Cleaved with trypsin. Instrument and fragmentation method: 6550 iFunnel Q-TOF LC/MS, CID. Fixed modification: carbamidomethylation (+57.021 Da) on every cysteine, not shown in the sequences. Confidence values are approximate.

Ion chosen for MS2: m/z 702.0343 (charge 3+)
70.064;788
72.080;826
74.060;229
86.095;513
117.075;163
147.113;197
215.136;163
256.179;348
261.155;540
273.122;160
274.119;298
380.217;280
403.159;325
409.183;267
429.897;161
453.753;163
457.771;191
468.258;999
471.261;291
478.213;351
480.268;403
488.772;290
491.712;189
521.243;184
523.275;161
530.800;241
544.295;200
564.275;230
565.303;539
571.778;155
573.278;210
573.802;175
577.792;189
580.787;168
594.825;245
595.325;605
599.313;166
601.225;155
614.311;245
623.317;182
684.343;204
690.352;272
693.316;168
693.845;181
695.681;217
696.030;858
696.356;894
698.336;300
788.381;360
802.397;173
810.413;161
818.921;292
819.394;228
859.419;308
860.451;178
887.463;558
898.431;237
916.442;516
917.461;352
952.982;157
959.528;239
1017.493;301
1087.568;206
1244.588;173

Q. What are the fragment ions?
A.
* 147.113 = y1
* 74.060 = y1^2+
* 802.397 = y8
* 859.419 = y9
* 916.442 = y10
* 1017.493 = y11
* 573.278 = y12^2+
* 818.921 = y17^2+
* 256.179 = b2
* 468.258 = b4
* 565.303 = b5
* 380.217 = b7^2+
* 860.451 = b8
* 959.528 = b9
* 480.268 = b9^2+
* 544.295 = b10^2+
* 594.825 = b11^2+
* 614.311 = y6-NH3
* 898.431 = y10-H2O
* 564.275 = y12-H2O^2+
* 810.413 = y17-NH3^2+
* 471.261 = b9-H2O^2+
* 696.030 = prec-H2O^3+
* 696.356 = prec-NH3^3+
* 70.064 = P immonium
* 72.080 = V immonium
* 86.095 = L/I immonium

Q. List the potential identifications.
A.
1) RVPDPPPTVQTGGGNQADGLK 99%

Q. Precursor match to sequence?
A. Since the calculated m/z is 702.0309, the error works out to +4.8 ppm.

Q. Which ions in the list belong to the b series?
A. b2, b4, b5, b7, b8, b9, b10 and b11.